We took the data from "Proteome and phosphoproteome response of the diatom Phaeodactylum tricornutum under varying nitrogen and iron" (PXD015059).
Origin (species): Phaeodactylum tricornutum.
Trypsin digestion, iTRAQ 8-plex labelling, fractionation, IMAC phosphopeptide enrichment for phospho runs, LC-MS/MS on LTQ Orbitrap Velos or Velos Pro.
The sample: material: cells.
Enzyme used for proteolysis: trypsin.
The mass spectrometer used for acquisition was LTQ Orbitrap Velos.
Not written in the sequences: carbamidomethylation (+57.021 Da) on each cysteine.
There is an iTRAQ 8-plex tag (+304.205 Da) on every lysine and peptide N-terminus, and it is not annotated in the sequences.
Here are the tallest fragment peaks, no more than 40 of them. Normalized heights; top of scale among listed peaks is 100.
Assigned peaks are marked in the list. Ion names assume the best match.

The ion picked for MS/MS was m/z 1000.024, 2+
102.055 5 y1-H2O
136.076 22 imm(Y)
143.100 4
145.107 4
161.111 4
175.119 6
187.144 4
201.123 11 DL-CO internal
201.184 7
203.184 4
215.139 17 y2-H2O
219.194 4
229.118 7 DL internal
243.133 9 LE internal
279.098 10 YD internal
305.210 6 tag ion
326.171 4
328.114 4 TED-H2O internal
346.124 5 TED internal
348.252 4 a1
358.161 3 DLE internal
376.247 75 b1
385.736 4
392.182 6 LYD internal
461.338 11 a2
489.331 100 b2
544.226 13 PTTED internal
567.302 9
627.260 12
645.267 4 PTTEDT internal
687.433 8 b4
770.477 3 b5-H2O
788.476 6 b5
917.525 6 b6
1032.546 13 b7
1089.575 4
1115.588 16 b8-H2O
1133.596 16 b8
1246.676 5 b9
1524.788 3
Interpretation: AIPTTEDTLYDLELT (prob. 0.99)
PTMs: only the fixed ones
Elemental formula: C82[13C]7H143N18[15N]O32
Cleavages seen: 8 of 14
Organism: Phaeodactylum tricornutum
Observed mass: 1998.033 Da